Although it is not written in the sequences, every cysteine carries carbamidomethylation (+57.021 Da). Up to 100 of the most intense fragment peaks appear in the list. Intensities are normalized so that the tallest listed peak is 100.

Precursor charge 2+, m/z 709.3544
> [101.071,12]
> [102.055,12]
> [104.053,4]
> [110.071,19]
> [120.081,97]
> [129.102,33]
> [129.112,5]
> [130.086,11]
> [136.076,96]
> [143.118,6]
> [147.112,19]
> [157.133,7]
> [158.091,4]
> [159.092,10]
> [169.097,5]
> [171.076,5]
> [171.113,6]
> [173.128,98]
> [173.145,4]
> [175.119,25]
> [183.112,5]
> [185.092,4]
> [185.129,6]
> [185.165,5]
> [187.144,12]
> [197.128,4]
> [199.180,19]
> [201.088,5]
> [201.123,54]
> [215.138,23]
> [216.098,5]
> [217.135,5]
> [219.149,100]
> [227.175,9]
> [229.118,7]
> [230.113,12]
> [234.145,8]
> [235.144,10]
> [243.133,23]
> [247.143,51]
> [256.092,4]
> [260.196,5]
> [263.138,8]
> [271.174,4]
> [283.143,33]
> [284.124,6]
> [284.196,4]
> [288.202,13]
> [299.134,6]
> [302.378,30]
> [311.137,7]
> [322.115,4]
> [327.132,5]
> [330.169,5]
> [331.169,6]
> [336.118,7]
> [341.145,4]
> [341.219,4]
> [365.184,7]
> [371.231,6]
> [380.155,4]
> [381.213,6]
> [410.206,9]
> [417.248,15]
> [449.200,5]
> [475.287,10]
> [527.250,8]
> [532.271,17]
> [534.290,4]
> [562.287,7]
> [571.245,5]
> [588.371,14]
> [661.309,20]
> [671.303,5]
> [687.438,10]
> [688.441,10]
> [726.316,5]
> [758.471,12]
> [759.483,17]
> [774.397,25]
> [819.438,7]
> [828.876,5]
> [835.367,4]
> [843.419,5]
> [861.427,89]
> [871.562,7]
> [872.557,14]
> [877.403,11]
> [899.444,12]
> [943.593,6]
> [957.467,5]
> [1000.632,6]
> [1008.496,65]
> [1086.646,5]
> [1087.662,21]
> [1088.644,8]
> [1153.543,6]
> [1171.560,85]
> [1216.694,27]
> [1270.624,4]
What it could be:
#1 FVYFSLEDELR	confident
Formula: C67H96N14O20
Calculated monoisotopic mass: 1416.6925 Da
Bonds covered: 10 of 10
Fragment matches:
immonium E: 102.055
immonium F: 120.081
immonium R: 129.112
immonium Y: 136.076
y1-NH3: 158.091
y1: 175.119
internal-LE-CO: 215.138
a2: 219.149
internal-VY-CO: 235.144
internal-LE: 243.133
b2: 247.143
internal-VY: 263.138
y2-NH3: 271.174
internal-YF-CO: 283.143
y2: 288.202
internal-YF: 311.137
b3: 410.206
y3: 417.248
y4: 532.271
y5: 661.309
y6: 774.397
y7-H2O: 843.419
y7: 861.427
y8: 1008.496
y9-H2O: 1153.543
y9: 1171.560
y10: 1270.624
Probably co-isolated: TVESGALAVLSQLK/2 at m/z 708.41, with y1 147.112, b2 201.123, y2 260.196, b3 330.169, y4 475.287, y5 588.371, y6 687.438, y7 758.471, y8 871.562, y11 1086.646

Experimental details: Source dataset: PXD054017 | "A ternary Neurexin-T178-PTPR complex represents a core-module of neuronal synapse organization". Species listed for the study: Mus musculus and Rattus norvegicus. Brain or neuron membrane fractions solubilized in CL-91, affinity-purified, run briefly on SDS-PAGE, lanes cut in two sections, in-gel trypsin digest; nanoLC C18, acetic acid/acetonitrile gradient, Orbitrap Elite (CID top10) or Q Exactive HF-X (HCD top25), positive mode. For digestion, trypsin was used. Peptides were fragmented with HCD.